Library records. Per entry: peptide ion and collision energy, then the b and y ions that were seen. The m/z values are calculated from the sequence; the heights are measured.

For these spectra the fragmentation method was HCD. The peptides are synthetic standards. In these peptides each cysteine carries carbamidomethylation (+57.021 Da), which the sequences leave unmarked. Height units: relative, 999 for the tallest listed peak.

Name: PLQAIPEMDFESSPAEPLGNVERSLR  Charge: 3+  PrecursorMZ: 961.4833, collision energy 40
- 175.1190 912 "y1"
- 211.1441 450 "b2"
- 288.2030 95 "y2"
- 339.2027 267 "b3"
- 375.2350 235 "y3"
- 410.2398 275 "b4"
- 465.7594 65 "y8^2"
- 523.3239 65 "b5"
- 531.3362 179 "y4"
- 570.8278 680 "y10^2"
- 635.3491 82 "y11^2"
- 719.3940 496 "y13^2"
- 762.9101 252 "y14^2"
- 806.4261 670 "y15^2"
- 870.9474 209 "y16^2"
- 930.5115 74 "y8"
- 944.4816 999 "y17^2"
- 1001.9951 191 "y18^2"
- 1067.5153 371 "y19^2"
- 1132.0366 114 "y20^2"
- 1140.6484 284 "y10"
- 1180.5630 759 "y21^2"
- 1437.7809 119 "y13"
- 1611.8448 74 "y15"

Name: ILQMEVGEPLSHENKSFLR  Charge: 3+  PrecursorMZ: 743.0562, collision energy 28
- 175.1190 141 "y1"
- 227.1754 422 "b2"
- 355.2340 456 "b3"
- 559.2911 81 "y9^2"
- 615.3171 149 "b5"
- 664.3595 731 "y11^2"
- 728.8808 152 "y12^2"
- 757.3915 999 "y13^2"
- 764.4413 61 "y6"
- 806.9257 702 "y14^2"
- 871.4470 646 "y15^2"
- 893.4839 78 "y7"
- 936.9673 977 "y16^2"
- 970.4827 107 "b17^2"
- 1000.9966 947 "y17^2"
- 1030.5428 75 "y8"
- 1057.5386 126 "y18^2"
- 1117.5748 76 "y9"
- 1327.7117 114 "y11"

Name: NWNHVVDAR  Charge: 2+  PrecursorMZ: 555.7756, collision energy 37
- 175.1190 291 "y1"
- 246.1561 999 "y2"
- 301.1295 117 "b2"
- 348.6930 90 "y6^2"
- 405.7145 54 "y7^2"
- 460.2514 143 "y4"
- 552.2314 51 "b4"
- 559.3198 222 "y5"
- 696.3787 222 "y6"
- 810.4217 215 "y7"
- 865.3951 49 "b7"

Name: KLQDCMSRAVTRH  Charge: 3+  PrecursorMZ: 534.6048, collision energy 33
- 156.0768 999 "y1"
- 242.1863 54 "b2"
- 243.1396 7 "b4^2"
- 292.1692 5 "y5^2"
- 312.1779 8 "y2"
- 370.2449 26 "b3"
- 413.2256 37 "y3"
- 413.7357 16 "y7^2"
- 479.2560 22 "y8^2"
- 485.2718 46 "b4"
- 510.2417 17 "b8^2"
- 512.2939 86 "y4"
- 559.2713 246 "y9^2"
- 583.3311 39 "y5"
- 616.7848 189 "y10^2"
- 645.8183 11 "b11^2"
- 680.8141 658 "y11^2"
- 737.3561 590 "y12^2"

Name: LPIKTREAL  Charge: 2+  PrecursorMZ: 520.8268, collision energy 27
- 132.1019 18 "y1"
- 211.1441 142 "b2"
- 324.2282 38 "b3"
- 359.2163 17 "y6^2"
- 415.7584 58 "y7^2"
- 419.7609 18 "b7^2"
- 452.3231 19 "b4"
- 455.2794 93 "b8^2"
- 464.2847 999 "y8^2"
- 488.2827 10 "y4"
- 589.3304 142 "y5"
- 717.4254 233 "y6"
- 830.5094 223 "y7"
- 927.5622 95 "y8"

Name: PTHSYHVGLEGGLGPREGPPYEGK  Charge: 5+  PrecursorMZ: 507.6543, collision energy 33
- 147.1128 207 "y1"
- 168.5870 15 "b3^2"
- 199.1077 115 "b2"
- 204.1343 574 "y2"
- 212.1030 21 "b4^2"
- 297.1501 52 "y5^2"
- 333.1768 359 "y3"
- 336.1666 39 "b3"
- 345.6765 39 "y6^2"
- 362.1641 334 "b6^2"
- 374.5173 42 "b10^3"
- 393.5245 30 "b11^3"
- 411.6983 136 "b7^2"
- 440.2090 580 "b8^2"
- 496.2402 436 "y4"
- 496.7511 306 "b9^2"
- 553.6181 38 "b16^3"
- 561.2723 295 "b10^2"
- 565.2855 387 "y10^2"
- 589.7831 269 "b11^2"
- 593.2930 772 "y5"
- 593.7962 892 "y11^2"
- 596.6323 79 "b17^3"
- 615.6395 999 "b18^3"
- 618.2938 587 "b12^2"
- 647.9904 30 "b19^3"
- 650.3340 248 "y19^3"
- 650.3383 248 "y12^2"
- 674.8359 49 "b13^2"
- 678.8489 63 "y13^2"
- 690.3457 61 "y6"
- 703.3466 45 "b14^2"
- 707.3597 141 "y14^2"
- 723.3209 184 "b6"
- 747.3672 51 "y7"
- 822.3893 69 "b7"
- 879.4108 39 "b8"
- 922.9556 39 "b18^2"

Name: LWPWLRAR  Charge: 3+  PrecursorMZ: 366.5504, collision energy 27
- 175.1190 31 "y1"
- 246.1561 6 "y2"
- 258.1743 8 "y4^2"
- 300.1707 44 "b2"
- 351.2139 29 "y5^2"
- 399.7403 999 "y6^2"
- 492.7800 111 "y7^2"
- 515.3412 21 "y4"
- 701.4205 21 "y5"

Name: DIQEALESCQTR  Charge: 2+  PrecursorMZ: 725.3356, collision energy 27
- 175.1190 84 "y1"
- 229.1183 246 "b2"
- 276.1666 94 "y2"
- 357.1768 339 "b3"
- 390.6689 4 "y6^2"
- 404.2252 79 "y3"
- 447.2109 25 "y7^2"
- 482.7295 11 "y8^2"
- 486.2195 359 "b4"
- 557.2566 406 "b5"
- 564.2559 237 "y4"
- 611.2800 161 "y10^2"
- 651.2879 801 "y5"
- 667.8221 7 "y11^2"
- 670.3406 159 "b6"
- 780.3305 999 "y6"
- 799.3832 68 "b7"
- 886.4153 20 "b8"
- 893.4146 859 "y7"
- 964.4517 690 "y8"
- 1093.4943 537 "y9"
- 1221.5529 135 "y10"

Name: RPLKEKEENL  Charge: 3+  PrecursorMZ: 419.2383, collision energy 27
- 132.1019 200 "y1"
- 246.1448 18 "y2"
- 254.1611 103 "b2"
- 312.6950 37 "b5^2"
- 367.2452 113 "b3"
- 376.7425 26 "b6^2"
- 441.2638 49 "b7^2"
- 445.2349 11 "y7^2"
- 495.3402 46 "b4"
- 501.7769 8 "y8^2"
- 505.7851 230 "b8^2"
- 562.8066 999 "b9^2"
- 624.3828 32 "b5"
- 632.3250 21 "y5"
- 752.4777 21 "b6"
- 761.3676 35 "y6"

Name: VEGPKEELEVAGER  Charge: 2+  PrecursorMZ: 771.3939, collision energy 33
- 175.1190 148 "y1"
- 229.1183 96 "b2"
- 286.1397 68 "b3"
- 304.1616 16 "y2"
- 361.1830 82 "y3"
- 383.1925 4 "b4"
- 432.2201 142 "y4"
- 506.2533 9 "b9^2"
- 511.2875 35 "b5"
- 531.2885 194 "y5"
- 555.7875 5 "b10^2"
- 580.3013 119 "y10^2"
- 619.8168 24 "b12^2"
- 628.8277 317 "y11^2"
- 640.3301 69 "b6"
- 657.3384 999 "y12^2"
- 660.3311 199 "y6"
- 721.8597 270 "y13^2"
- 769.3727 42 "b7"
- 773.4152 260 "y7"
- 882.4567 48 "b8"
- 902.4578 387 "y8"
- 1011.4993 44 "b9"
- 1031.5004 495 "y9"
- 1110.5677 23 "b10"
- 1159.5953 113 "y10"
- 1181.6049 14 "b11"
- 1238.6263 4 "b12"
- 1256.6481 58 "y11"
- 1313.6696 140 "y12"
- 1367.6689 12 "b13"
- 1442.7122 15 "y13"

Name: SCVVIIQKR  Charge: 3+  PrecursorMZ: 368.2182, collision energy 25
- 175.1190 247 "y1"
- 248.0699 428 "b2"
- 272.6819 133 "y4^2"
- 303.2139 137 "y2"
- 329.2239 543 "y5^2"
- 347.1384 91 "b3"
- 378.7581 608 "y6^2"
- 428.2924 881 "y7^2"
- 431.2725 475 "y3"
- 446.2068 92 "b4"
- 508.3077 283 "y8^2"
- 544.3566 757 "y4"
- 559.2908 31 "b5"
- 657.4406 999 "y5"
- 756.5090 302 "y6"

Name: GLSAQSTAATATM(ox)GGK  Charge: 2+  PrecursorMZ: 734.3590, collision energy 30
- 147.1128 19 "y1"
- 171.1128 167 "b2"
- 258.1448 236 "b3"
- 261.1557 111 "y3"
- 329.1819 129 "b4"
- 408.1911 99 "y4"
- 457.2405 96 "b5"
- 509.2388 172 "y5"
- 544.2725 60 "b6"
- 570.2717 58 "y12^2"
- 580.2759 223 "y6"
- 681.3236 411 "y7"
- 716.3574 64 "b8"
- 752.3607 562 "y8"
- 823.3978 521 "y9"
- 924.4455 522 "y10"
- 1011.4775 999 "y11"
- 1139.5361 270 "y12"
- 1210.5732 54 "y13"
- 1297.6052 65 "y14"

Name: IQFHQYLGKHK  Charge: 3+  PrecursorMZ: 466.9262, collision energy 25
- 147.1128 61 "y1"
- 235.1477 4 "y4^2"
- 242.1499 232 "b2"
- 284.1717 83 "y2"
- 291.6897 13 "y5^2"
- 327.6715 22 "b5^2"
- 373.2214 7 "y6^2"
- 389.2183 15 "b3"
- 409.2032 23 "b6^2"
- 412.2667 7 "y3"
- 437.2507 21 "y7^2"
- 465.7452 11 "b7^2"
- 469.2881 142 "y4"
- 505.7802 170 "y8^2"
- 526.2772 22 "b4"
- 579.3143 999 "y9^2"
- 582.3722 72 "y5"
- 626.8329 44 "b10^2"
- 643.3436 500 "y10^2"
- 654.3358 21 "b5"
- 745.4355 65 "y6"
- 817.3992 55 "b6"
- 873.4941 73 "y7"
- 930.4832 12 "b7"
- 987.5047 4 "b8"
- 1010.5530 15 "y8"
- 1115.5996 10 "b9"

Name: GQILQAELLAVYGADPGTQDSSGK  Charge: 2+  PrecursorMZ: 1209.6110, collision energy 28
- 204.1343 27 "y2"
- 291.1663 27 "y3"
- 299.1714 32 "b3"
- 378.1983 47 "y4"
- 493.2253 55 "y5"
- 611.3511 56 "b6"
- 621.2839 40 "y6"
- 740.3937 129 "b7"
- 779.3530 37 "y8"
- 853.4778 213 "b8"
- 876.4058 999 "y9"
- 966.5618 278 "b9"
- 991.4327 154 "y10"
- 1037.5990 303 "b10"
- 1062.4698 66 "y11"
- 1119.4912 385 "y12"
- 1136.6674 199 "b11"
- 1282.5546 553 "y13"
- 1299.7307 65 "b12"
- 1356.7522 45 "b13"
- 1381.6230 268 "y14"
- 1452.6602 291 "y15"
- 1565.7441 118 "y16"
- 1678.8282 33 "y17"
- 1807.8708 34 "y18"